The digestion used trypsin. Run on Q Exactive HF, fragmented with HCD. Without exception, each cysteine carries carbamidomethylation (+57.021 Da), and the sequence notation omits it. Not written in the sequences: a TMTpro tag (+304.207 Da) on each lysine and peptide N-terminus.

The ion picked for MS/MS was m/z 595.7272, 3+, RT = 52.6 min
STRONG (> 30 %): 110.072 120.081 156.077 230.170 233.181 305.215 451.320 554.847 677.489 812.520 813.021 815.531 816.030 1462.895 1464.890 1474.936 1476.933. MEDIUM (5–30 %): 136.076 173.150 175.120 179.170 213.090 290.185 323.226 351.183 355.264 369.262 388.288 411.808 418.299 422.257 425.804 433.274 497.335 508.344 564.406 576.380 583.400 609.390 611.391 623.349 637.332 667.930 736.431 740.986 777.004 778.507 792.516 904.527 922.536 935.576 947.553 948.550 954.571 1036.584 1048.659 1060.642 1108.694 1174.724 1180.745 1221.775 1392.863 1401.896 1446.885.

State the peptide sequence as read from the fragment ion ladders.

Since the precursor at m/z 595.7272 has charge 3+, its neutral mass is 1784.160 Da.

The y series goes from the C-terminus, and its starting value is water plus a proton (19.018):
y1 451.320: +432.302 = K(+304.21)
y2 564.406: +113.086 = L/I
y3 677.489: +113.083 = L/I
y5 935.576: +258.087 = a gap consistent with E + E
y6 1048.659: +113.083 = L/I
Between the last y ion and the whole peptide (MH+): 736.51 = K(+304.21) with the terminal +304.21

The b series is read from the N-terminus and starts from a proton (1.007):
b 1108.694: +1107.687 = a gap that this step does not resolve
b 1221.775: +113.081 = L/I
Remainder from the last b ion to MH+ minus water: 545.38 = maybe K(+304.21) + L/I; order not shown

Partial sequence: KL[gap 258.087]LLK. I and L are not distinguished.

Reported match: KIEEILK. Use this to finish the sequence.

258.087: EE, 258.085 by calculation
Whole peptide: calculated 1784.159 Da, measured 1784.160.

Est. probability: 0.95
Assignments:
m/z 305.215: tag ion
m/z 369.262: b1++
m/z 425.804: b2++
m/z 451.320: y1
m/z 554.847: b4++
m/z 564.406: y2
m/z 611.391: b5++
m/z 667.930: b6++
m/z 677.489: y3
m/z 935.576: y5
m/z 1048.659: y6
m/z 1108.694: b4
m/z 1221.775: b5